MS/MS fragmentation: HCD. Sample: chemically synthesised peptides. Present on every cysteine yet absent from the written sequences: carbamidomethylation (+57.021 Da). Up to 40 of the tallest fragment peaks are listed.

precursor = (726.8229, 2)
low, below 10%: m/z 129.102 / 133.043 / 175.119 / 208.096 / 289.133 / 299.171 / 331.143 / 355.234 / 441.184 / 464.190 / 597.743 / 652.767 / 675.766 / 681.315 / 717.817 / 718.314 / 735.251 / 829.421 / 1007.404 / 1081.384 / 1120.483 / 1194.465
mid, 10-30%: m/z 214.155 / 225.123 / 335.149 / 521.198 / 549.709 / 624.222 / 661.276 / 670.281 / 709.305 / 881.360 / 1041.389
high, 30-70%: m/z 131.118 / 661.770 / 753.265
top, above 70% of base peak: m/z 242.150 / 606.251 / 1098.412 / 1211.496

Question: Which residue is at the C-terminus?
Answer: Arginine, written R.

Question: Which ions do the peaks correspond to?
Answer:
175.119  y1
335.149  y2
464.190  y3
624.222  y4
753.265  y5
881.360  y6
441.184  y6^2
1041.389  y7
521.198  y7^2
1098.412  y8
549.709  y8^2
1211.496  y9
606.251  y9^2
670.281  y10^2
242.150  b2
355.234  b3
829.421  b7
735.251  y5-18
1081.384  y8-17
1194.465  y9-17
597.743  y9-17^2
661.276  y10-18^2
661.770  y10-17^2
225.123  b2-17
214.155  a2
717.817  precursor-18^2
718.314  precursor-17^2
289.133  internal CK
299.171  internal QLG
331.143  internal LGC
133.043  immonium C(cam)

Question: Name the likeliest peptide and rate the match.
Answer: LQLGCKECECR - high, 99%

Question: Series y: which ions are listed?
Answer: y1, y2, y3, y4, y5, y6, y7, y8, y9 and y10.

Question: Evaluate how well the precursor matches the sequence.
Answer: Calculated m/z 726.8232 implies an error of -0.5 ppm.

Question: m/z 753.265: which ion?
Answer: The identity of the m/z 753.265 peak is y5: the last 5 residues (ECECR), charge 1+.